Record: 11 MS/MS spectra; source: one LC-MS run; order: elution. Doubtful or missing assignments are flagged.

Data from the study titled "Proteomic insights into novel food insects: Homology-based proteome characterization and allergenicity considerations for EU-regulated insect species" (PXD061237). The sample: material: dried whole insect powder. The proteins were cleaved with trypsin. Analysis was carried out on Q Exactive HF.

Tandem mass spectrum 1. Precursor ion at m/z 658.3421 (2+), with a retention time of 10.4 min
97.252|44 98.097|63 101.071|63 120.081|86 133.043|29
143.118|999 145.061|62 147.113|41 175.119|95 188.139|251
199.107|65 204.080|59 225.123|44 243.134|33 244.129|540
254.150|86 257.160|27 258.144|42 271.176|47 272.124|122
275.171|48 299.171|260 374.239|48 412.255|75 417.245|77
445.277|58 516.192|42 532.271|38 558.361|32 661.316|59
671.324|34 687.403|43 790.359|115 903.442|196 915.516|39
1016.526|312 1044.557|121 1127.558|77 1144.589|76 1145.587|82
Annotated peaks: imm(Q) at 101.07; a1 at 145.06; y1 at 147.11; a2 at 244.13; y2-H2O at 257.16; y2-NH3 at 258.14; b2 at 272.12; y2 at 275.17; int. AVQ at 299.17; y3 at 374.24; int. LAVQ at 412.26; y4 at 445.28; b4 at 516.19; y5 at 558.36; y6 at 687.40; y8 at 915.52; y9 at 1044.56
Ranking:
#1 (cam)-DVEDLELAVQK (prob. 70%)

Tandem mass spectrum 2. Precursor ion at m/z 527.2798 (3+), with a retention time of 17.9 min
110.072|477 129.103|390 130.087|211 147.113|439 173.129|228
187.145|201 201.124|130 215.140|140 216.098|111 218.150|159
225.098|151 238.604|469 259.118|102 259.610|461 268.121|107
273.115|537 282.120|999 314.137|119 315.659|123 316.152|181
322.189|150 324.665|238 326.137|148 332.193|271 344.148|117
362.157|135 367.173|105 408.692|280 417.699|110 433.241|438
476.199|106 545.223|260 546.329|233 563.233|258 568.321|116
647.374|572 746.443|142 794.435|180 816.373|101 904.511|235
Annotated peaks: imm(H) at 110.07; y1-H2O at 129.10; y1-NH3 at 130.09; y1 at 147.11; int. TL-CO at 187.15; y2-NH3 at 201.12; int. TL at 215.14; int. TN at 216.10; y2 at 218.15; b2 at 225.10; b4 2+ at 238.60; b5-H2O 2+ at 273.12; b5 2+ at 282.12; y3 at 332.19; b3-H2O at 344.15; b3 at 362.16; b7 2+ at 367.17; b8-H2O 2+ at 408.69; b8 2+ at 417.70; y4 at 433.24; b4 at 476.20; b5-H2O at 545.22; y5 at 546.33; b5 at 563.23; y6 at 647.37; y7 at 746.44; b8-H2O at 816.37; y9 at 904.51
Ranking:
#1 HSHNSIGTVTLTNAK (prob. 99%)
Theoretical neutral mass: 1578.8114 Da
Share of listed intensity explained: 78%
Order not fixed by the main ion series: H1-S2

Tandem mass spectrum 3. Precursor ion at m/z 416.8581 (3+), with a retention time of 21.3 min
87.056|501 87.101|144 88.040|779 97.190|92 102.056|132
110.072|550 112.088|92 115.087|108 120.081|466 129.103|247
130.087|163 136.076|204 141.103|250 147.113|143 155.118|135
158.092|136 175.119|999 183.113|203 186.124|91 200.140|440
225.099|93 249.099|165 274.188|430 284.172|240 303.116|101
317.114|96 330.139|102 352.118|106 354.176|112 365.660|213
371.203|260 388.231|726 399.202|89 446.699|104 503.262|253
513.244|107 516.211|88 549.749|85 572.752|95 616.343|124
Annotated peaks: a1 at 87.06; imm(D) at 88.04; imm(E) at 102.06; imm(H) at 110.07; imm(R-NH3) at 112.09; y1-NH3 at 158.09; y1 at 175.12; a2 at 200.14; y2 at 274.19; b5 2+ at 317.11; y3-NH3 at 371.20; y3 at 388.23; y7 2+ at 446.70; y4 at 503.26; y5 at 616.34
Ranking:
#1 NLEHDLDNVR with an aluminium ion in place of three protons (+23.958 Da) (unlocalised) (prob. 90%)

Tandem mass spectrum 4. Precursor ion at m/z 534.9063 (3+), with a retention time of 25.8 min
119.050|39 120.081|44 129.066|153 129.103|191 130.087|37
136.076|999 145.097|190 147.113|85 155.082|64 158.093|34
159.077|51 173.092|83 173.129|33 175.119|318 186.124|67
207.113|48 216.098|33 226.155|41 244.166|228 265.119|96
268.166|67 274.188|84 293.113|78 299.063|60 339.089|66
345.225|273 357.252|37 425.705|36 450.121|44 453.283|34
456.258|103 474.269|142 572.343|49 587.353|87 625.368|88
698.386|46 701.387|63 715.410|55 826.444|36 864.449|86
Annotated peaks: -
Ranking: unidentified

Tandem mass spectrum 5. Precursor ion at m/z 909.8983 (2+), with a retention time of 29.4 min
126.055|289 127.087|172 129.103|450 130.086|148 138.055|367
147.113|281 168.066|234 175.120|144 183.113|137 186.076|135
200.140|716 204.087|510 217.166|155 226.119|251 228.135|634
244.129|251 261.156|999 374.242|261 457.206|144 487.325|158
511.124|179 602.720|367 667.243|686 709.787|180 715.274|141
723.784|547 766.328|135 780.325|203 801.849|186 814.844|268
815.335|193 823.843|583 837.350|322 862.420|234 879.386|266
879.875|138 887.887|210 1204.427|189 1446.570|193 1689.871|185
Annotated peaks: y1-H2O at 129.10; y1-NH3 at 130.09; y1 at 147.11; a2 at 200.14; b2 at 228.14; y2-NH3 at 244.13; y2 at 261.16; y3 at 374.24; b4 at 457.21; y4 at 487.33
Ranking:
#1 NLNDEIAHQDELINK plus an iron(III) ion in place of three protons (+52.911 Da), site not determined (prob. 40%)

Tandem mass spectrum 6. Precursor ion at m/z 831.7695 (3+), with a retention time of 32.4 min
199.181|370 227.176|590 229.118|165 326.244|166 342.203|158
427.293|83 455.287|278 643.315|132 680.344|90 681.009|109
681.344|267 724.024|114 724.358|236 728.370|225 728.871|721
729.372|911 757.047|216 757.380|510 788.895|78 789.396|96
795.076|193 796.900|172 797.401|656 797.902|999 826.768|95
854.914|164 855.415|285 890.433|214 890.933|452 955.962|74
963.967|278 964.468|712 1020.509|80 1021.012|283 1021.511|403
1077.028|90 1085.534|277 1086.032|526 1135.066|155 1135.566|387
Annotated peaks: a2 at 199.18; b2 at 227.18; b3 at 326.24; a4 at 427.29; b4 at 455.29; b14-NH3 2+ at 724.36; y17 2+ at 728.37; b16 2+ at 796.90
Ranking:
#1 LLVEIFADHPGQSGGAEAAGGGK(me3)GGR (prob. 30%)

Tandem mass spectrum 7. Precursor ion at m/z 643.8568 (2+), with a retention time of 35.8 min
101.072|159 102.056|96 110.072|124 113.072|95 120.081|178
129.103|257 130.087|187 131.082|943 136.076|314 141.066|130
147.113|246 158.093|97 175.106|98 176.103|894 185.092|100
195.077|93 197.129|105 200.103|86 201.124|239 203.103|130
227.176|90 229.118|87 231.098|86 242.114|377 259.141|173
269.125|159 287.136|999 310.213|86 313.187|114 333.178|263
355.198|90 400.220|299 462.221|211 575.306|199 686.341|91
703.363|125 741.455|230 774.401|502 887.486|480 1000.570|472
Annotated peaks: imm(Q) at 101.07; imm(E) at 102.06; y1-H2O at 129.10; y1-NH3 at 130.09; a1 at 131.08; y1 at 147.11; int. AQ at 200.10; int. LL at 227.18; a2 at 259.14; b2-H2O at 269.13; b2 at 287.14; int. LAQ at 313.19; y3 at 333.18; b3 at 400.22; y4 at 462.22; y5 at 575.31; y6-NH3 at 686.34; y6 at 703.36; y7 at 774.40; y8 at 887.49; y9 at 1000.57
Ranking:
#1 (cam)-TQLLAQLEGEK (prob. 70%)

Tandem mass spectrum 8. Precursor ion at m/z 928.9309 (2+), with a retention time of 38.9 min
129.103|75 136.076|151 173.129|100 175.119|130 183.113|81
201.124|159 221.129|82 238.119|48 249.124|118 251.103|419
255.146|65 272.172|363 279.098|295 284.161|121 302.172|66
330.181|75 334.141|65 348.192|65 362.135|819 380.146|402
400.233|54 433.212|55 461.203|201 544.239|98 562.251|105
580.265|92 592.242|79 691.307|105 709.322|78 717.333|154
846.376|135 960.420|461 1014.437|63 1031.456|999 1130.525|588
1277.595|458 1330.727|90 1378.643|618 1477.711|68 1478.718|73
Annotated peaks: imm(Y) at 136.08; int. TV-CO at 173.13; y1 at 175.12; int. TV-H2O at 183.11; int. TV at 201.12; int. TF-CO at 221.13; int. TF at 249.12; a2 at 251.10; y2-NH3 at 255.15; y2 at 272.17; b2 at 279.10; int. TVT-H2O at 284.16; int. TVT at 302.17; int. VTF-H2O at 330.18; int. VTF at 348.19; b3-H2O at 362.14; b3 at 380.15; y3 at 400.23; b4-H2O at 461.20; b5-H2O at 562.25; b5 at 580.27; b6-H2O at 709.32; y6 at 717.33; y7 at 846.38; y8 at 960.42; y9-NH3 at 1014.44; y9 at 1031.46; y10 at 1130.53; y11 at 1277.60; y12 at 1378.64; y13 at 1477.71; y13 isotope at 1478.72
Ranking:
#1 DYTVTFVANEN(-nh3)GYQPR (prob. 65%)
#2 DYTVTFVANENGYQ(-nh3)PR (prob. 10%)

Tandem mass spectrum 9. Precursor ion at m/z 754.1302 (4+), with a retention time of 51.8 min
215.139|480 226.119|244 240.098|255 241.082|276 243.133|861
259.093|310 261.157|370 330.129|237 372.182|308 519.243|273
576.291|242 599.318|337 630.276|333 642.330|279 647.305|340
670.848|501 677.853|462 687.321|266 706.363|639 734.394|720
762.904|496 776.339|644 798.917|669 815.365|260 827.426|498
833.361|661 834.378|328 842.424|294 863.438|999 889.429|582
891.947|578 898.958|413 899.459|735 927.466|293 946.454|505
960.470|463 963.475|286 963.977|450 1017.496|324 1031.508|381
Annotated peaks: int. LE-CO at 215.14; int. EE-H2O at 241.08; int. LE at 243.13; int. EE at 259.09; y2 at 261.16; int. EAE at 330.13; y3-H2O at 372.18; y4 at 519.24; b5 at 599.32; y5-NH3 at 630.28; y5 at 647.31; b11 2+ at 670.85; b12 2+ at 706.36; b13 2+ at 762.90; y6 at 776.34; b14 2+ at 827.43; y7 at 889.43; b15 2+ at 891.95; b7 at 899.46; b16 2+ at 927.47; y8 at 960.47; y9 at 1031.51
Ranking:
#1 RLEAEKD(cam)ELQAALEEAEAALEQEENK (prob. 15%)
#2 RLEAEK(cam)DELQAALEEAEAALEQEENK (prob. 10%)
#3 RLEAEKDELQAALEEAE(cam)AALEQEENK (prob. 10%)
#4 RLEAEKDELQAALEEAEAALE(cam)QEENK (prob. 10%)

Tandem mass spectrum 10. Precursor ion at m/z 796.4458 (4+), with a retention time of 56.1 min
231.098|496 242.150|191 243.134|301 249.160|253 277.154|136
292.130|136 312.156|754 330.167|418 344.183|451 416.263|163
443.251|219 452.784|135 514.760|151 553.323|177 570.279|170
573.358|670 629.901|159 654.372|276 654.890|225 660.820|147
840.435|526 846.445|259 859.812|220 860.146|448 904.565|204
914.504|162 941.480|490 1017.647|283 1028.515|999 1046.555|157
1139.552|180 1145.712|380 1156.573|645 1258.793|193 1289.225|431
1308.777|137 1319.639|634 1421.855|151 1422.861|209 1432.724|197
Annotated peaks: int. TE at 231.10; int. IQ at 242.15; int. EL at 243.13; int. LY-CO at 249.16; int. LY at 277.15; int. YQ at 292.13; b3-H2O at 312.16; b3 at 330.17; int. TEL at 344.18; y3 at 416.26; b4 at 443.25; y9 2+ at 514.76; y4 at 553.32; y10-NH3 2+ at 570.28; y5 at 654.37; y7 at 840.44; y8 at 941.48; y9 at 1028.52; y10-NH3 at 1139.55; y10 at 1156.57; y11 at 1319.64; y12 at 1432.72
Ranking:
#1 VTELYPNVLRPLLIQIYQSTGETHQIR with an M+1 precursor (prob. 50%)
#2 VTELYPN(deam)VLRPLLIQIYQSTGETHQIR (prob. 30%)
#3 VTELYPNVLRPLLIQ(deam)IYQSTGETHQIR (prob. 5%)

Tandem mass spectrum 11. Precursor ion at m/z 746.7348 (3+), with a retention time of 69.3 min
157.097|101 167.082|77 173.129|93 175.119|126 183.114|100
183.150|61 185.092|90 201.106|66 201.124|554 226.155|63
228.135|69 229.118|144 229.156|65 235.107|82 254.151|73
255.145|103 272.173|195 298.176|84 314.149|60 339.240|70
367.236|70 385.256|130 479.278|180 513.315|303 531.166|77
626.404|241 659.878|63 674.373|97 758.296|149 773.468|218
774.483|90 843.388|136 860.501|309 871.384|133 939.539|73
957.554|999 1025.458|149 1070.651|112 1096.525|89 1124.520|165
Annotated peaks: int. PS-CO at 157.10; int. PS-H2O at 167.08; y1 at 175.12; int. PS at 185.09; a2 at 201.12; int. IN at 228.14; b2 at 229.12; int. SF at 235.11; y2-NH3 at 255.15; y2 at 272.17; int. PTV at 298.18; y3 at 385.26; y8 2+ at 479.28; y4 at 513.32; b4 at 531.17; y5 at 626.40; b6 at 758.30; y6 at 773.47; a7 at 843.39; y7 at 860.50; b7 at 871.38; y8-H2O at 939.54; y8 at 957.55
Ranking:
#1 DLYDINIPTVLPSFIQLPR plus an aluminium ion in place of three protons (+23.958 Da), site not determined (prob. 90%)